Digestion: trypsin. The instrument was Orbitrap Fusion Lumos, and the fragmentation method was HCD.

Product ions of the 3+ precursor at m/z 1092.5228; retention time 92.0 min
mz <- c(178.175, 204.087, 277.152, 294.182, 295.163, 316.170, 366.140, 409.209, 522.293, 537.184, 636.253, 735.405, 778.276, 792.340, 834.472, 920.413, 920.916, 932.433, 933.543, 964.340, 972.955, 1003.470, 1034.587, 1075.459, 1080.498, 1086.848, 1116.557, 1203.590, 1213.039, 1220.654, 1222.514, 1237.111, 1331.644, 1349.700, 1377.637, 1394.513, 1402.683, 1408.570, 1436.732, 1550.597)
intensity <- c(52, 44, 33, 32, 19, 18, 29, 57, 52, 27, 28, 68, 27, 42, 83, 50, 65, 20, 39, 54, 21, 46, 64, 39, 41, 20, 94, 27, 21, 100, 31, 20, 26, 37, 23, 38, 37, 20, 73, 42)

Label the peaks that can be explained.
294.182 is y2; 409.209 is y3; 522.293 is y4; 735.405 is y6; 834.472 is y7; 933.543 is y8; 1034.587 is y9; 1220.654 is y11; 1349.700 is y12; 1436.732 is y13; 972.955 is y17(2+); 1080.498 is y19(2+); 316.170 is b3; 932.433 is b8; 1003.470 is b9; 1116.557 is b10; 1203.590 is b11; 1331.644 is b12; 1402.683 is b13; 277.152 is y2-17; 1086.848 is precursor-17(3+)

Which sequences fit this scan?
LAMLSQC[Carbamidomethyl]QALSQAC[Carbamidomethyl]NYSEGETVVNVLDFK
Est. probability: 99%